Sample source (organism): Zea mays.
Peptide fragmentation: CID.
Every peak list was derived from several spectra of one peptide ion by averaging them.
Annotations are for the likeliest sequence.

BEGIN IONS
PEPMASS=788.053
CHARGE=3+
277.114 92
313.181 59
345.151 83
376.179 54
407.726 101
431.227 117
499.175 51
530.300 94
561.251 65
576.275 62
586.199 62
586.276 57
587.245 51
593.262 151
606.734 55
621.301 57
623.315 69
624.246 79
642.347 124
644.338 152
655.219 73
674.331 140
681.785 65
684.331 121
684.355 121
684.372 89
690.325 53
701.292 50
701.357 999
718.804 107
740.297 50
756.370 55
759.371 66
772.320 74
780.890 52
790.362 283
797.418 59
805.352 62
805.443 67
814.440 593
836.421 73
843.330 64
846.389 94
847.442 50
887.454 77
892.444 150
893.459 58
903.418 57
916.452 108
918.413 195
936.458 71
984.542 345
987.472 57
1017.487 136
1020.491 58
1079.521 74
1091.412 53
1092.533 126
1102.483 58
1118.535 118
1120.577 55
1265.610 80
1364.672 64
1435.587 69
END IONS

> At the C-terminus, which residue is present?
Arginine, R.

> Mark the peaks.
345.151: b3, 407.726: y7 2+, 431.227: y3, 499.175: internal PNGDD, 530.300: y4, 586.199: internal PNGDDS, 593.262: b5, 644.338: y5, 684.331: y6-NH3, 690.325: b6, 701.357: y6, 797.418: y7-NH3, 814.440: y7, 984.542: y9, 1091.412: b10, 1092.533: y21-H2O 2+, 1435.587: b14

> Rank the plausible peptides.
{"C[+57.0215]LAFTPNGDDSSLGIIGNVQQR": "99%"}